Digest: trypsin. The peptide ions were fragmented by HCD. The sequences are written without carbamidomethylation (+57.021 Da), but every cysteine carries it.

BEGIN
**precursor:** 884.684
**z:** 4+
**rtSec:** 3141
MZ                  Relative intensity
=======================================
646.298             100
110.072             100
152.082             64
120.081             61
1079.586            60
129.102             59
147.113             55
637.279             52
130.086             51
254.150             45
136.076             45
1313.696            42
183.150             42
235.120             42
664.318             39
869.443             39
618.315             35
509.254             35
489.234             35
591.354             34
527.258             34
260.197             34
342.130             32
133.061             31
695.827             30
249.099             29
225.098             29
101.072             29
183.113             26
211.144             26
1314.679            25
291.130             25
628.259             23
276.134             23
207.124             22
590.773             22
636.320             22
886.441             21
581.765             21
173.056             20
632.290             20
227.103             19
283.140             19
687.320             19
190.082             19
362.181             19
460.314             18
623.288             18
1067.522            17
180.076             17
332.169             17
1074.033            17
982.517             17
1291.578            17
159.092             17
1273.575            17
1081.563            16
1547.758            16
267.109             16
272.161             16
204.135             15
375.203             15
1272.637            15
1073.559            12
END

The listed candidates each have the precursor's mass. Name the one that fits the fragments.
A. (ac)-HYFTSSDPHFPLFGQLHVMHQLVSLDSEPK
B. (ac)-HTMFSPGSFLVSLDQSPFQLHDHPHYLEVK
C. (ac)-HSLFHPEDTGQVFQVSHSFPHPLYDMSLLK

Answer: C

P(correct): 0.99
Interpreted peaks: 101.072 Imm-Q; 110.072 Imm-H; 120.081 Imm-F; 129.102 y1-18; 130.086 y1-17; 136.076 Imm-Y; 147.113 y1; 152.082 a1; 180.076 b1; 183.150 internal-PL-28; 207.124 internal-HP-28; 211.144 internal-PL; 225.098 internal-SH; 227.103 internal-PE; 235.120 internal-HP; 249.099 b2-18; 260.197 y2; 267.109 b2; 276.134 internal-FQ; 342.130 internal-PED; 362.181 b3-18; 375.203 internal-QVF; 460.314 y4; 489.234 internal-PLYD; 509.254 b4-18; 527.258 b4; 591.354 y5; 628.259 internal-PEDTGQ; 637.279 b11-18^2; 646.298 b11^2; 664.318 b5; 687.320 b12-17^2; 695.827 b12^2; 869.443 y7; 886.441 y15^2; 982.517 y8; 1073.559 y18^2; 1079.586 y9; 1273.575 b11-18; 1291.578 b11; 1313.696 y11